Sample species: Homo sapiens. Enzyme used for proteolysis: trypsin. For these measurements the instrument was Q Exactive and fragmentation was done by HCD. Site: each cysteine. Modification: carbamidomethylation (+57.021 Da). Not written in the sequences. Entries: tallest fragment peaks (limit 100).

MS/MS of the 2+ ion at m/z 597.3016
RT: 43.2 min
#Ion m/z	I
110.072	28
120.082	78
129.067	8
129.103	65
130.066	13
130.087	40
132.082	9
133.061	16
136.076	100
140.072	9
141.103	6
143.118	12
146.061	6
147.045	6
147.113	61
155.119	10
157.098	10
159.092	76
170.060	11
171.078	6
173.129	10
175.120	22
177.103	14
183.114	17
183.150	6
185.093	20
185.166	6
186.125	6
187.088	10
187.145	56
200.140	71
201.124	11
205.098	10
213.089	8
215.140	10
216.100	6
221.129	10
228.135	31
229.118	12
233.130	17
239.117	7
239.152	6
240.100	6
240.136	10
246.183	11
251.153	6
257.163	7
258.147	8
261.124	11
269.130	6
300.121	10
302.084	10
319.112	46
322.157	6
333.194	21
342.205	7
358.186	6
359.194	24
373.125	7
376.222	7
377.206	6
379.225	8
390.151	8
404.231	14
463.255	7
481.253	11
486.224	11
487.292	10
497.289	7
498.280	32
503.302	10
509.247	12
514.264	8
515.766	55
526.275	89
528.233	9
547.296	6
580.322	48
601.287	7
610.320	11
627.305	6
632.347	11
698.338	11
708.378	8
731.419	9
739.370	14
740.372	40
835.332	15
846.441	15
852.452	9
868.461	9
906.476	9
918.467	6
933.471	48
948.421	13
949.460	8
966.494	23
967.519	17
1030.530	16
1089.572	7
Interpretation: YPSDVEVAWK (prob. 99%)
Modified residues: none
Elemental formula: C56H80N12O17
Precursor mass error: +10.2 ppm
Bonds covered: 9 of 9
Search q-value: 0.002
Precursor neutral mass: 1192.589 Da
Peptide ends: one end was not made by the enzyme
Residues the ladder does not order: none
Annotated peaks: 129.103 y1-H2O | 130.087 y1-NH3 | 136.076 imm. Y | 147.113 y1 | 159.092 imm. W | 233.130 a2 | 261.124 b2 | 300.121 PSD internal | 333.194 y2 | 404.231 y3 | 503.302 y4 | 515.766 y9 2+ | 528.233 PSDVE internal | 627.305 PSDVEV internal | 632.347 y5 | 731.419 y6 | 846.441 y7 | 933.471 y8 | 1030.530 y9